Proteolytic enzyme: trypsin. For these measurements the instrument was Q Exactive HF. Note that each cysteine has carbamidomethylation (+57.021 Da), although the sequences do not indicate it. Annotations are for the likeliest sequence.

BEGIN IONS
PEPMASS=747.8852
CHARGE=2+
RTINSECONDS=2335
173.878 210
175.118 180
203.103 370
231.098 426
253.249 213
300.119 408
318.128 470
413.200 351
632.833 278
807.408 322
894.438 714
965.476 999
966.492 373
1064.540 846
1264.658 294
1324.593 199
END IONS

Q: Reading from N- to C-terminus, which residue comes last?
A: It is arginine (R).

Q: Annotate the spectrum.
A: 175.12 -> y1, 203.10 -> a2, 231.10 -> b2, 300.12 -> b3-H2O, 318.13 -> b3, 413.20 -> b4-H2O, 632.83 -> y12(2+), 807.41 -> y7, 894.44 -> y8, 965.48 -> y9, 1064.54 -> y10, 1264.66 -> y12

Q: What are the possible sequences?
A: TESIVASSVCASKR
Estimated confidence: 99%
Competing matches: none close

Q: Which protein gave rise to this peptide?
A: ACT domain-containing protein (BATR1942_06250, A0ABM5LWL3), residues 139 to 152.

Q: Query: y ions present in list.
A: y1, y7, y8, y9, y10 and y12.